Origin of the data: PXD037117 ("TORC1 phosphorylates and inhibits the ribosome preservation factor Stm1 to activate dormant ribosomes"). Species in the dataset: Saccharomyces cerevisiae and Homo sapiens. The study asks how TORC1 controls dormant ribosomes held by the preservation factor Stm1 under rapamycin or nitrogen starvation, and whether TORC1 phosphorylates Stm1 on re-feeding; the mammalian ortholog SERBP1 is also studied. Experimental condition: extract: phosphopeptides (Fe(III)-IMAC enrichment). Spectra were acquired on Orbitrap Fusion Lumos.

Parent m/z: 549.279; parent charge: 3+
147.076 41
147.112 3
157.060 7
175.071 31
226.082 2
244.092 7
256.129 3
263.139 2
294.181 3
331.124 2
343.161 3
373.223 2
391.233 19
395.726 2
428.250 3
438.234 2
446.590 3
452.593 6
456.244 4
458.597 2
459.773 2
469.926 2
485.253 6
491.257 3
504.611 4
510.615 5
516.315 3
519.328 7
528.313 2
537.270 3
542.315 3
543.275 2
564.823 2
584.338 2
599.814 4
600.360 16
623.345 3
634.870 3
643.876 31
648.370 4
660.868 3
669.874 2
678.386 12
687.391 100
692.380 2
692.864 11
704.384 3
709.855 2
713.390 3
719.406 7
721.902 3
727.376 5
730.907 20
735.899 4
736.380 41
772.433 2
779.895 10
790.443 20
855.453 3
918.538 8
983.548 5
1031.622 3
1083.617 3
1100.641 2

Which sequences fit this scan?
SSSSVS[Phospho]LKAAEKPFK
Estimated confidence: secure

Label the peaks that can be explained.
147.112 is y1; 294.181 is y2; 391.233 is y3; 519.328 is y4; 648.370 is y5; 719.406 is y6; 790.443 is y7; 395.726 is y7^2+; 918.538 is y8; 459.773 is y8^2+; 1031.622 is y9; 516.315 is y9^2+; 599.814 is y10^2+; 692.864 is y12^2+; 736.380 is y13^2+; 491.257 is y13^3+; 779.895 is y14^2+; 175.071 is b2; 373.223 is y3-18; 772.433 is y7-18; 1100.641 is y10-98; 600.360 is y11-98^2+; 643.876 is y12-98^2+; 687.391 is y13-98^2+; 727.376 is y13-18^2+; 730.907 is y14-98^2+; 157.060 is b2-18; 244.092 is b3-18; 331.124 is b4-18; 147.076 is a2; 543.275 is parent-18^3+